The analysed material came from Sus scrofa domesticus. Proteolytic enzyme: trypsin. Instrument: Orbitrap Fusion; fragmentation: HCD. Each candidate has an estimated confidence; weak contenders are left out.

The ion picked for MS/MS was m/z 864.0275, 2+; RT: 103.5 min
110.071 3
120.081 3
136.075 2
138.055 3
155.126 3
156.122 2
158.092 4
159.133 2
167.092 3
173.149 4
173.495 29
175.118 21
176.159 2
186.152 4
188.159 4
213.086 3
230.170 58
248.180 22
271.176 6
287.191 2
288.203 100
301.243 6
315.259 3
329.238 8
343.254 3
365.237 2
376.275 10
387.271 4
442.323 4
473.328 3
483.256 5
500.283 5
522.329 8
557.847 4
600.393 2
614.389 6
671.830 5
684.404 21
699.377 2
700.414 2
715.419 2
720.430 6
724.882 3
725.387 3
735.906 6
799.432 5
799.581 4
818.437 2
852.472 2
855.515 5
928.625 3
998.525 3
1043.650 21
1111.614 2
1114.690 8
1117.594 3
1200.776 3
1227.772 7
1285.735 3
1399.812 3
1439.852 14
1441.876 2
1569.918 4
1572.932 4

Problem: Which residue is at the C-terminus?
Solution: Arginine (R).

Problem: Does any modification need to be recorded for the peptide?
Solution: Yes, a TMT 6/10/11-plex tag on the N-terminus and a TMT 6/10/11-plex tag on K3.

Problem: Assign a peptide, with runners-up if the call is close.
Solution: {"[TMT6plex]-VLK[TMT6plex]EDALPDLR": "99%"}

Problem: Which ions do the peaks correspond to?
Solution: 175.118 is y1; 288.203 is y2; 500.283 is y4; 684.404 is y6; 799.432 is y7; 1285.735 is y9; 329.238 is b1; 442.323 is b2; 799.581 is b3; 928.625 is b4; 1043.650 is b5; 522.329 is b5 2+; 1114.690 is b6; 557.847 is b6 2+; 1227.772 is b7; 614.389 is b7 2+; 1439.852 is b9; 720.430 is b9 2+; 158.092 is y1-NH3; 271.176 is y2-NH3; 483.256 is y4-NH3; 301.243 is a1; 855.515 is prec-NH3 2+; 213.086 is int PD; 600.393 is int LK[TMT6plex]E; 715.419 is int LK[TMT6plex]ED; 230.170 is intact tag

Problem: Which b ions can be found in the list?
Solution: b1, b2, b3, b4, b5, b6, b7 and b9.

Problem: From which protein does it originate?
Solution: Basigin (BSG, A0A0B8RT65), residues 61 to 71.